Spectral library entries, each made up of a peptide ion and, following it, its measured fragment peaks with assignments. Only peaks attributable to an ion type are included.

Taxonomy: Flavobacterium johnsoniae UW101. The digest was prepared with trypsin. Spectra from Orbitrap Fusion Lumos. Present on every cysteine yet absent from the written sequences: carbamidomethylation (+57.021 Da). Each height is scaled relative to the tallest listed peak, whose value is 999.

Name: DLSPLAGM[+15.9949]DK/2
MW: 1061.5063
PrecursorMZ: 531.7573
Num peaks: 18
129.101 352 y1-18
130.085 73 y1-17
147.112 212 y1
201.122 999 a2
229.117 463 b2
298.138 146 b3-18
316.150 92 b3
374.187 305 y7(2+)
402.197 85 y4-64
417.704 95 y8(2+)
466.194 179 y4
473.233 176 y5-64
537.231 492 y5
650.313 212 y6
683.368 237 y7-64
747.369 452 y7
770.402 182 y8-64
834.398 180 y8
Assignment confidence: 0.99

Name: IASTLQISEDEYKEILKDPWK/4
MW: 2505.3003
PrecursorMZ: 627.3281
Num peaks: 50
157.132 374 a2
159.090 64 imm W
161.091 62 ST-28 internal
171.075 86 ST-18 internal
185.127 244 b2
187.143 164 TL-28 internal
189.086 112 ST internal
197.127 100 TL-18 internal
214.154 87 LQ-28 internal
215.138 60 TL internal
217.080 57 SE internal
242.149 202 LQ internal
245.076 57 ED internal
256.143 123 PW-28 internal
284.138 278 PW internal
332.108 61 SED internal
333.191 157 y2
343.196 46 TLQ internal
355.196 132 b4-18
373.207 82 b4
412.232 63 y3-18
430.243 999 y3
461.150 81 SEDE internal
484.311 43 KEIL internal
486.289 48 b5
545.270 181 y4
596.339 62 b6-18
660.370 49 y10(2+)
660.869 53 y10(2+) iso1
673.365 113 y5
727.430 43 b7
782.403 75 y12(2+)
786.447 206 y6
846.922 92 y13(2+)
890.439 332 y14(2+)
890.940 415 y14(2+) iso1
899.531 116 y7
946.982 322 y15(2+)
1002.005 53 y16-18(2+)
1002.499 202 y16-17(2+)
1011.011 80 y16(2+)
1011.515 119 y16(2+) iso1
1028.573 188 y8
1067.555 53 y17(2+)
1068.054 96 y17(2+) iso1
1156.668 141 y9
1319.730 53 y10
1320.728 54 y10 iso1
1332.627 61 b12-18
1350.638 144 b12
Assignment confidence: 0.99